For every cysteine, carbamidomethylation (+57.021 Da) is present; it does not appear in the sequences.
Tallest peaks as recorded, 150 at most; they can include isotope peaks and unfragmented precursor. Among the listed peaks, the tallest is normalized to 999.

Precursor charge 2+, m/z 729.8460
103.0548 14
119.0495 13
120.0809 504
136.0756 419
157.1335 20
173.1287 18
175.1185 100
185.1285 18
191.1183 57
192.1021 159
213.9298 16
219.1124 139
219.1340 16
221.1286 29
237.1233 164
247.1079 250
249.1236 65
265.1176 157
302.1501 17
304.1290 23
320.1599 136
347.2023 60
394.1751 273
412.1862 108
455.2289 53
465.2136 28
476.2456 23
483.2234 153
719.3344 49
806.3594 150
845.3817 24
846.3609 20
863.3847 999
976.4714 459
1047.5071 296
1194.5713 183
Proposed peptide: YTFAIGSNEEATR
Probability correct: 99%
Elemental formula: C63H95N17O23 | Mass error: -0.8 ppm | Matched intensity: 95% | Backbone bonds with an ion: 9 of 12 | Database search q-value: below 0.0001 | Observed mass: 1457.677 Da | Order taken from the database: Y1-T2, N8-E9, A11-T12
Annotation: 120.0809: F immonium, 136.0756: Y immonium, 157.1335: AI-CO internal, 175.1185: y1, 185.1285: AI internal, 191.1183: FA-CO internal, 219.1124: FA internal, 221.1286: TF-CO internal, 237.1233: a2, 247.1079: b2-H2O, 249.1236: TF internal, 265.1176: b2, 302.1501: TFA-H2O internal, 320.1599: TFA internal, 347.2023: y3, 394.1751: b3-H2O, 412.1862: b3, 455.2289: a4, 465.2136: b4-H2O, 476.2456: y4, 483.2234: b4, 719.3344: y6, 806.3594: y7, 845.3817: y8-H2O, 846.3609: y8-NH3, 863.3847: y8, 976.4714: y9, 1047.5071: y10, 1194.5713: y11

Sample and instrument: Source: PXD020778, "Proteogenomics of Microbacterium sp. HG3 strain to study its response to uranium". The sample was obtained from Microbacterium sp. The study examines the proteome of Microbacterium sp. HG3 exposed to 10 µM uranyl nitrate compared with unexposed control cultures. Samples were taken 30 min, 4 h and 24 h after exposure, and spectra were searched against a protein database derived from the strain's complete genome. Proteolytic enzyme: trypsin. The data come from Q Exactive HF.